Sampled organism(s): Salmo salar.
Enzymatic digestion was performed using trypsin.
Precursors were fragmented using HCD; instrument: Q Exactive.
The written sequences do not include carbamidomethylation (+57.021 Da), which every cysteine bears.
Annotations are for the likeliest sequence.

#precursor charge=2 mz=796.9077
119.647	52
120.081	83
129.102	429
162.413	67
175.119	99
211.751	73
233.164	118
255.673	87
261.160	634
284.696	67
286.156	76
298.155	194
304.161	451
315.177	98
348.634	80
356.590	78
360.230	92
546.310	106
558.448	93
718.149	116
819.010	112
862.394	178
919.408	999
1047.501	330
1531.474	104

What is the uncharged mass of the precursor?
1591.801 Da, where the mass equals 2 times (m/z − 1.00728).

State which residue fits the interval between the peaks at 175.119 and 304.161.
Here the gap is 129.042, a match for glutamate (E) with its residue mass of 129.043.

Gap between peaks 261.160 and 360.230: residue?
For a gap of 99.070, the match is valine (V), with residue mass 99.068.

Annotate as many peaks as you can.
immonium F at 120.081, y1 at 175.119, a2 at 233.164, b2 at 261.160, y2-H2O at 286.156, y2 at 304.161, b3 at 360.230, b4 at 546.310, y8 at 862.394, y9 at 919.408, y10 at 1047.501

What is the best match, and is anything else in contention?
IFVWKGPSASTDER, 99%

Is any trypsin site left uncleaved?
It contains 1, located after K5.

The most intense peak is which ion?
The identity of the m/z 919.408 peak is y9: the last 9 residues (GPSASTDER), charge 1+.

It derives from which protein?
Gelsolin (LOC106584171, A0A1S3PAL0), residues 285 to 298.